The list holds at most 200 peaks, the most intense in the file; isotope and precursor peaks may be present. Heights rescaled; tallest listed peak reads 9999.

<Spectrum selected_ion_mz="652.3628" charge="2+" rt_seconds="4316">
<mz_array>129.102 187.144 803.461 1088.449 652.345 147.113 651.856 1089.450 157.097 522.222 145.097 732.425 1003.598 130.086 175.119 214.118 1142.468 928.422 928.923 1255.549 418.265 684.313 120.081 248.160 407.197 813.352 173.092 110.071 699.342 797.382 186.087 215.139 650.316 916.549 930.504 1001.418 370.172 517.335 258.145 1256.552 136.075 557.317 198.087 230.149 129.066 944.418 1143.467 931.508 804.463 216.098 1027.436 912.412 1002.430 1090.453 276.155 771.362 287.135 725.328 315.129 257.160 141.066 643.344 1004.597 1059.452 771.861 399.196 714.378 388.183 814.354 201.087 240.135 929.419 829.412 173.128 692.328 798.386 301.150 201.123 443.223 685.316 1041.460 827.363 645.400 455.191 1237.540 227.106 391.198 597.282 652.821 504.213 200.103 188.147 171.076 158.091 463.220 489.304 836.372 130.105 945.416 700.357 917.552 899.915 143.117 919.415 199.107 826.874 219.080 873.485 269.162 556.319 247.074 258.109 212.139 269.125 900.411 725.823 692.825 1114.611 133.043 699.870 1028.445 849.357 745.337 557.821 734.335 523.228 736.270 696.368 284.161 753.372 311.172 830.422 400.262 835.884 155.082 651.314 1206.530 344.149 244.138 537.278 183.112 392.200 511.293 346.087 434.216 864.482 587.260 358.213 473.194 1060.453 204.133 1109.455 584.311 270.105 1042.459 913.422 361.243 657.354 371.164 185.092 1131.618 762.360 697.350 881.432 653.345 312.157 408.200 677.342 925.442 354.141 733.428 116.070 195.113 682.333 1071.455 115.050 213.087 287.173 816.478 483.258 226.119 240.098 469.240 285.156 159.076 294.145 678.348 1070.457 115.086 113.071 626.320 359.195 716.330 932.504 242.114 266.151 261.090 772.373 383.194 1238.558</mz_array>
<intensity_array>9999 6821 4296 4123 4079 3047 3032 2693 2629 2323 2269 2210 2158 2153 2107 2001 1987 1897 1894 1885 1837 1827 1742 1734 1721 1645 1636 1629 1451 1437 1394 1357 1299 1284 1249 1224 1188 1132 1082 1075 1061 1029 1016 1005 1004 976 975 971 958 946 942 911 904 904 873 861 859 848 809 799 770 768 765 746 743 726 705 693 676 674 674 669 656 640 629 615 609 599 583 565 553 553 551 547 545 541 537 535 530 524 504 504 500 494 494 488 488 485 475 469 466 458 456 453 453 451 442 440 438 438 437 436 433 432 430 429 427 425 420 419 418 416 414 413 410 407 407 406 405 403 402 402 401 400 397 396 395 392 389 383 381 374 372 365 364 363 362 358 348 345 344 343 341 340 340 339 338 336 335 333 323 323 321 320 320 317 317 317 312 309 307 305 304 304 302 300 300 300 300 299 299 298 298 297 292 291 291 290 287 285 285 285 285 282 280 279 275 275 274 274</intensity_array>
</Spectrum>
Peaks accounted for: y1 (147.11), y2 (248.16), y3 (361.24), y4 (418.27), y5 (517.34), y7 (732.43), y8 (803.46), y9 (916.55), b2 (173.09), b3 (301.15), b4 (388.18), y1-H2O (129.10), y1-NH3 (130.09), y2-H2O (230.15), y11-NH3 (1114.61), y11-H2O^2 (557.32), b2-H2O (155.08), b4-H2O (370.17), b5-H2O (483.26), a2 (145.10), AQS-H2O internal (269.13), AQS internal (287.14), SIAS internal (359.20), y1-H2O isotope (130.11), y11-H2O^2 isotope (557.82), y7 isotope (733.43), y8 isotope (804.46), y9 isotope (917.55)
Match: TAQSIASQVGITK
Estimated confidence: 99%
Modified residues: none
Precursor error: -2.5 ppm
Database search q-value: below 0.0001
Residues the ladder does not order: T1-A2, S7-Q8
Another precursor seems to contribute: VGGAEGTKLDDDFKDMEK (3+), giving b2 (157.10), b3 (214.12), y2 (276.16), b4 (285.16), y3 (407.20), y4 (522.22), y5 (650.32), b8 (700.36), y6 (797.38), y7 (912.41), y8 (1027.44), y9 (1142.47), y10 (1255.55)

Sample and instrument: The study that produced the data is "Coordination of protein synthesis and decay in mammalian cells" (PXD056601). The sample originates from Mus musculus. Proteins were subjected to digestion with trypsin. Fragmentation was carried out by HCD, with Orbitrap Exploris 480 as the instrument.